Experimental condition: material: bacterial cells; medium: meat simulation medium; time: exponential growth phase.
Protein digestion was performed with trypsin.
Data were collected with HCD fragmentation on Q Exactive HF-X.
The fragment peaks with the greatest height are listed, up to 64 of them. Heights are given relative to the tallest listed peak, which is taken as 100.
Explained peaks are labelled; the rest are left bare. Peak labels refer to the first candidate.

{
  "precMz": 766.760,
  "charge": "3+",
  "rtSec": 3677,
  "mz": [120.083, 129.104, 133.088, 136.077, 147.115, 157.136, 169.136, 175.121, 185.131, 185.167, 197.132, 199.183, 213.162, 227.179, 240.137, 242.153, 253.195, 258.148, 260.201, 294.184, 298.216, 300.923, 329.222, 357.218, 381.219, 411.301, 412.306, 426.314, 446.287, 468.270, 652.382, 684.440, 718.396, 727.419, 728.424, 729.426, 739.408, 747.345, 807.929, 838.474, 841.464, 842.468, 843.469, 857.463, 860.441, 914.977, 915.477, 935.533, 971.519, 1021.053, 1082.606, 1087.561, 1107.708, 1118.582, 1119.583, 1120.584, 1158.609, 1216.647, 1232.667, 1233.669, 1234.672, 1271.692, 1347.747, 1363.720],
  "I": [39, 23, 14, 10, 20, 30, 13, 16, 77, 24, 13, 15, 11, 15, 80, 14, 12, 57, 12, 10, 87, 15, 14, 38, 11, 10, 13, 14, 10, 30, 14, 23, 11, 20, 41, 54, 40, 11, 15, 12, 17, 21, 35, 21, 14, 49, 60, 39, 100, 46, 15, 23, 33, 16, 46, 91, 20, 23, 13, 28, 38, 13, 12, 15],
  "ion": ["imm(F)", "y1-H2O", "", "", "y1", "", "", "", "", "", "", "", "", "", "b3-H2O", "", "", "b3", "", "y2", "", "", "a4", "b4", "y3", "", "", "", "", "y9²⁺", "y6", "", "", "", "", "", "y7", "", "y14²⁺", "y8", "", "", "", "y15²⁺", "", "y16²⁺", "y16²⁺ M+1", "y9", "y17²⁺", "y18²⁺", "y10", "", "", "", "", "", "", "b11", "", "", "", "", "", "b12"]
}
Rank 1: GSIVLDVNRFDFPVSGLTSFK (90%)
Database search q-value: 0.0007; Protein: Trehalose operon repressor (treR, A0AAW9JT22); Residues: 63-83; Residues the ladder does not order: G1-I3, N8-D11, G16-T18